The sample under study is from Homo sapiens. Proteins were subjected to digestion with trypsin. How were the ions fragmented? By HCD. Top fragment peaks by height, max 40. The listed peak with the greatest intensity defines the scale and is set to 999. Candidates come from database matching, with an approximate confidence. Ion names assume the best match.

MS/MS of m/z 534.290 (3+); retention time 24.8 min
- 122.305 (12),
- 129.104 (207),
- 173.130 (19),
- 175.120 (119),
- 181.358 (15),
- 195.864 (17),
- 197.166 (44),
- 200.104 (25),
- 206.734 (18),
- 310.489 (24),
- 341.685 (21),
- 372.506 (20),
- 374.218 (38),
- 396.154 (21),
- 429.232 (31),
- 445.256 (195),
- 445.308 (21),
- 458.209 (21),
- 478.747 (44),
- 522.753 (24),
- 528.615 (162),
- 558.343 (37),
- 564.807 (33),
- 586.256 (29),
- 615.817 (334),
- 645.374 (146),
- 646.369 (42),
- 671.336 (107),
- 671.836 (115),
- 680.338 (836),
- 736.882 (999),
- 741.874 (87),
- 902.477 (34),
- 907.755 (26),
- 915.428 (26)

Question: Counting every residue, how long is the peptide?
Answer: 15 residues in total.

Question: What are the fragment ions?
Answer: 175.120 [y1], 200.104 [internal-AQ], 341.685 [b6-NH3++], 374.218 [y3], 445.256 [y4], 478.747 [b9++], 528.615 [parent-NH3+++], 558.343 [y5], 615.817 [y12++], 645.374 [y6], 671.336 [y13-H2O++], 671.836 [y13-H2O++ isotope], 680.338 [y13++], 736.882 [y14++], 902.477 [y9]

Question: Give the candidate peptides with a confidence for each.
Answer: {"KLEGRDGAESLAAQR": 0.99}